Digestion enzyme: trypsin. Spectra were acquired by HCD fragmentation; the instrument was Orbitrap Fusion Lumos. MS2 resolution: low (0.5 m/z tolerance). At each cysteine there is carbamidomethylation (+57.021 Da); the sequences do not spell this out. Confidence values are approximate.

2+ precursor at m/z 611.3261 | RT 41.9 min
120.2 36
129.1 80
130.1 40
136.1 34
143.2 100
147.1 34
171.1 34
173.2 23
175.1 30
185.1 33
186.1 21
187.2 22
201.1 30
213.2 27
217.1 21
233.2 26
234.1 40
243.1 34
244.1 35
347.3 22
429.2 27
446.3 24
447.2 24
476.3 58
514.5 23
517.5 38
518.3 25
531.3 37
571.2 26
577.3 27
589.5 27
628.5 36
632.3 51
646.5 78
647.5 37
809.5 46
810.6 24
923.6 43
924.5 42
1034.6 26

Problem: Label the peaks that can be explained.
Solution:
147.1: y_1
234.1: y_2
347.3: y_3
476.3: y_4
589.5: y_5
646.5: y_6
809.5: y_7
923.6: y_8
171.1: b_2
129.1: y_1-H2O
1034.6: y_9-NH3
143.2: a_2
136.1: imm(Y)
647.5: y_6 iso1
810.6: y_7 iso1

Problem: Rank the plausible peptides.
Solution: GLQNYGIELSK
Confidence: almost certain, 99%

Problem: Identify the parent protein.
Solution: EF-hand domain-containing protein (A0A913YI27), residues 312 to 322.

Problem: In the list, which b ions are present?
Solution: b2.